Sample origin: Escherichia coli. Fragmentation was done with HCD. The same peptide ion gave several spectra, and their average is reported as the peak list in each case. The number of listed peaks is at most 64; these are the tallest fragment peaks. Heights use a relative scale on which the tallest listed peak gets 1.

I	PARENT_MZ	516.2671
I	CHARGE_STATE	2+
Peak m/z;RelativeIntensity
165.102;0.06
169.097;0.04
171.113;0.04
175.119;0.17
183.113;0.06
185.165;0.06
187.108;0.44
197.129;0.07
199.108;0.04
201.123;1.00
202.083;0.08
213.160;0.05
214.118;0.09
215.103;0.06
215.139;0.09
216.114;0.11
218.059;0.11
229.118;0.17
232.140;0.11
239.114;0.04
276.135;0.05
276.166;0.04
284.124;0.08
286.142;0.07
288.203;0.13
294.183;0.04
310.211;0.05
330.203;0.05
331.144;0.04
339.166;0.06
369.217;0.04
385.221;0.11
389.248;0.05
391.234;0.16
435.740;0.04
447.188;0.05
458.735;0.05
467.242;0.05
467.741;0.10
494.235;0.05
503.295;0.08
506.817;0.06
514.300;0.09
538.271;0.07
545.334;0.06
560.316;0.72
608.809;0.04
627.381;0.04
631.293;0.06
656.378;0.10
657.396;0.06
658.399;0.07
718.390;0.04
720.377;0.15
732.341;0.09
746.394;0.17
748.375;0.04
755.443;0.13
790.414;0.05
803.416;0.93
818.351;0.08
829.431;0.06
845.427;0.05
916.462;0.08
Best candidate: DIGWGSQIR
Probability: 0.99
Calculated monoisotopic mass: 1030.5196 Da | Share of listed intensity explained: 47% | Backbone bonds with an ion: 6 of 8 | Stretches of unproven order: D1-I2, S6-Q7
Peaks accounted for:
171.113,int IG
175.119,y1
201.123,a2
229.118,b2
286.142,b3
288.203,y2
331.144,int WGS
503.295,y4
560.316,y5
746.394,y6
803.416,y7